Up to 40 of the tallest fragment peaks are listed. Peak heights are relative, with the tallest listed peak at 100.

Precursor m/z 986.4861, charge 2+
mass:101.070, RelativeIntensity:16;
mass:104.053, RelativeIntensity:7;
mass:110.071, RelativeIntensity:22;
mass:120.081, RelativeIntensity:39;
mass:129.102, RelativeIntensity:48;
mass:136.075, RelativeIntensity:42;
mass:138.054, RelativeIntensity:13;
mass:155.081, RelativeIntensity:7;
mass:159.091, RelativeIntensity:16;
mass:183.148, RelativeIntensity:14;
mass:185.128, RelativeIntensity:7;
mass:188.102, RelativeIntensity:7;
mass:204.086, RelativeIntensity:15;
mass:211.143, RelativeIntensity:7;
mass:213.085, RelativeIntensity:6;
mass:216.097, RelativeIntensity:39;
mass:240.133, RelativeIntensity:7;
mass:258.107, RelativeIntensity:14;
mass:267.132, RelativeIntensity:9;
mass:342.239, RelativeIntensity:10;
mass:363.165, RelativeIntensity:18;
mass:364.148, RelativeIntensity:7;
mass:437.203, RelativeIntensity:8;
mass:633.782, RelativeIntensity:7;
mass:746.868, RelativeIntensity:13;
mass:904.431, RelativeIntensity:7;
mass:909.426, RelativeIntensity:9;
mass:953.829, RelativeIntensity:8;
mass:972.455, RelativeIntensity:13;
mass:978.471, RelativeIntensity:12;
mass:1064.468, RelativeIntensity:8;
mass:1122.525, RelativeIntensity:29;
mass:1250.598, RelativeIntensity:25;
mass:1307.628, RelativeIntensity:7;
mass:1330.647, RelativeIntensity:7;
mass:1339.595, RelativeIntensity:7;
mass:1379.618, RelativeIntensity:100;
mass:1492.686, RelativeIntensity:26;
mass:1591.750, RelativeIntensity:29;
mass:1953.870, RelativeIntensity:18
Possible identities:
- LAMAQQHEGGVQELVNTF (confidence 0.90)
Modifications: none
Theoretical neutral mass: 1970.9520 Da
Precursor mass error: +2.9 ppm
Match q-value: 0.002
Species: Mus musculus
Precursor neutral mass: 1970.958 Da
Peak identities:
- 101.070: immonium Q
- 104.053: immonium M
- 110.071: immonium H
- 120.081: immonium F
- 185.128: b2+
- 188.102: int(NT-CO)
- 216.097: int(NT)
- 258.107: int(QE)
- 267.132: y2+
- 363.165: y3-H2O+
- 364.148: y3-NH3+
- 746.868: b14++
- 909.426: b8+
- 1122.525: b11+
- 1250.598: b12+
- 1379.618: b13+

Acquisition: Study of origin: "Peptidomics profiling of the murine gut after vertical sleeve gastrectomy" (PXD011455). The sample comes from Mus musculus. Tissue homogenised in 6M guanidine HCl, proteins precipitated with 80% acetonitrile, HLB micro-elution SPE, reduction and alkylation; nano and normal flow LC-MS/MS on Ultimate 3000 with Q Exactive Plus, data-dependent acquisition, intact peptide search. Conditions of this sample: extract: 80% acetonitrile supernatant, HLB solid phase extraction, reduced and alkylated peptides. A protease was not used on the sample before the peptides were measured.